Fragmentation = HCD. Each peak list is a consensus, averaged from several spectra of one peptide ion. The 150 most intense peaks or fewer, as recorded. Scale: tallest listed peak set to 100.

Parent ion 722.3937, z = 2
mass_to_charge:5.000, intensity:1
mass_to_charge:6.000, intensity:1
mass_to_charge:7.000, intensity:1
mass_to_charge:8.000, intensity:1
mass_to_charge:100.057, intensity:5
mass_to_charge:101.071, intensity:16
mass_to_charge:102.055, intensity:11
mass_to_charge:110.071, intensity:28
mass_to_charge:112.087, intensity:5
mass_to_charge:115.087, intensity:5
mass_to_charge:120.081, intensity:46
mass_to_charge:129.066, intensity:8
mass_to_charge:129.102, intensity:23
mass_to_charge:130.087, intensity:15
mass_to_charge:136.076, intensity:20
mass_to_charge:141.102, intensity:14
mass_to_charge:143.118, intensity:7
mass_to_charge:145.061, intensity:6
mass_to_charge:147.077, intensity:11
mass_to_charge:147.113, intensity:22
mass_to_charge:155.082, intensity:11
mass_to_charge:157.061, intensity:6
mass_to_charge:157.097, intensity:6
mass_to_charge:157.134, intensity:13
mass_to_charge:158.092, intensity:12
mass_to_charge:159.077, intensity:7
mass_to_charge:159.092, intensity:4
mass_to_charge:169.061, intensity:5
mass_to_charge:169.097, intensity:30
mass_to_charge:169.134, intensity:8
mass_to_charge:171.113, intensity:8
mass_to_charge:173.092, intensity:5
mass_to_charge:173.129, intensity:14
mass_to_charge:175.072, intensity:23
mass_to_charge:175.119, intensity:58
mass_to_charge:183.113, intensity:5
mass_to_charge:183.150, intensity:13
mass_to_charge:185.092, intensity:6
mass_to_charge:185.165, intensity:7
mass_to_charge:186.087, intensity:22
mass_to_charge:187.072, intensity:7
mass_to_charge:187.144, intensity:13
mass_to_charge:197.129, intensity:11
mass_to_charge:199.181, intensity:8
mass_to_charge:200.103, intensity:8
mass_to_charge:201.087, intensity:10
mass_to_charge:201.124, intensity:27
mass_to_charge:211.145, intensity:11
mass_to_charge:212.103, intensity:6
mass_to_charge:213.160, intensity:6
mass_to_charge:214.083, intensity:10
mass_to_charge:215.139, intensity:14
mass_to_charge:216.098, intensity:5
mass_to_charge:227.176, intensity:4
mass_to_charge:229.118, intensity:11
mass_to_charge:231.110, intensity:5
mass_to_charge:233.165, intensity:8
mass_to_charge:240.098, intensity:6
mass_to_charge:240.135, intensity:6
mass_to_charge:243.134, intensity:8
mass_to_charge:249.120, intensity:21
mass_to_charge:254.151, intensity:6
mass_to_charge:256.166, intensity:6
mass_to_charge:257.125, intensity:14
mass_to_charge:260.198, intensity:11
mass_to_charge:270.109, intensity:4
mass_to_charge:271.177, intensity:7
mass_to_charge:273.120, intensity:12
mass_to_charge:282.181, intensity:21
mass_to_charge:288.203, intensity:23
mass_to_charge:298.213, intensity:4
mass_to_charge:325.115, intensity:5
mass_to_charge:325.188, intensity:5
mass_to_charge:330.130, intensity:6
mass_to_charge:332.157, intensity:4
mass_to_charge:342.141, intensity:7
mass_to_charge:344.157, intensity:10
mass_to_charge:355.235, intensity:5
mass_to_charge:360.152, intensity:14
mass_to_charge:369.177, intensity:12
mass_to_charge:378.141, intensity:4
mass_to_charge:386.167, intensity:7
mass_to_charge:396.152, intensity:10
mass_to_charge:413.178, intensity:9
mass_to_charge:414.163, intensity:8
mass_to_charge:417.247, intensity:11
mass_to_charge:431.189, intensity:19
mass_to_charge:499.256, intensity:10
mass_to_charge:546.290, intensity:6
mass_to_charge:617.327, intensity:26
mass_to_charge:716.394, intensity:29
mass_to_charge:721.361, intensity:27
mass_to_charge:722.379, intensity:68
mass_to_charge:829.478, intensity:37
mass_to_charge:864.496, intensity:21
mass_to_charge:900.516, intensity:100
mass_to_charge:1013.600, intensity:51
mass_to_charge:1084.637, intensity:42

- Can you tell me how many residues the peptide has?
  14 residues in total.

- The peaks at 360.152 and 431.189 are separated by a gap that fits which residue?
  The spacing of 71.037 matches alanine (A), whose residue mass is 71.037.

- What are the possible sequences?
    SSGQAIALVAEELR, 0.99

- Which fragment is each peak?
  175.119,y1
288.203,y2
417.247,y3
546.290,y4
617.327,y5
716.394,y6
829.478,y7
900.516,y8
1013.600,y9
1084.637,y10
175.072,b2
360.152,b4
431.189,b5
158.092,y1-NH3
271.177,y2-NH3
157.061,b2-H2O
214.083,b3-H2O
342.141,b4-H2O
413.178,b5-H2O
414.163,b5-NH3
147.077,a2
332.157,a4
256.166,internal-AIA
257.125,internal-GQA
273.120,internal-SGQ
298.213,internal-IAL
330.130,internal-AEE
344.157,internal-SGQA
355.235,internal-ALVA
101.071,imm Q
102.055,imm E
112.087,imm R-NH3

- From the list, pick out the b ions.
  b2, b4 and b5.

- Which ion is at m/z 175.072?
  The peak at m/z 175.072 comes from b2, that is, the first 2 residues (SS), charge 1+.

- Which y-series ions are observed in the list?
  y1, y2, y3, y4, y5, y6, y7, y8, y9 and y10.

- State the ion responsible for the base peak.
  The m/z 900.516 peak is y8, meaning the last 8 residues (ALVAEELR), charge 1+.